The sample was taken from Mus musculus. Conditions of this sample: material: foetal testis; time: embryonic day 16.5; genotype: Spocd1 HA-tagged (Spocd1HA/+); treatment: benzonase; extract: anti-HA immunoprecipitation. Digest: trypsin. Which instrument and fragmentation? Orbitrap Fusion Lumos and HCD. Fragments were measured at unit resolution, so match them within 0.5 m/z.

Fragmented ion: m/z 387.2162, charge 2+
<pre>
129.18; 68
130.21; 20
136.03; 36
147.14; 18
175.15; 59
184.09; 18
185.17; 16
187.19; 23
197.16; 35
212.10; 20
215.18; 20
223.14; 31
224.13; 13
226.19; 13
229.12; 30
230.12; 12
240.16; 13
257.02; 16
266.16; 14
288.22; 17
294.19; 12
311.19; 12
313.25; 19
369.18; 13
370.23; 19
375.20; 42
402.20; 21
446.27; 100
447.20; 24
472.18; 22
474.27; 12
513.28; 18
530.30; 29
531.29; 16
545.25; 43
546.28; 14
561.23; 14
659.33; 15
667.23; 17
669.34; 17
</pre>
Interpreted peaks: 175.15 y1; 288.22 y2; 375.20 y3; 446.27 y4; 545.25 y5; 659.33 y6; 229.12 b2; 212.10 b2-NH3; 311.19 b3-NH3; 447.20 y4 M+1; 546.28 y5 M+1
Peptide call: NNVASLR
Conf.: confident
Formula: C31H56N12O11
Error: -1.7 ppm
Cleavages seen: 6 of 6
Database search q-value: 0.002
Organism: Mus musculus
Neutral mass: 772.418 Da
Residues the ladder does not order: none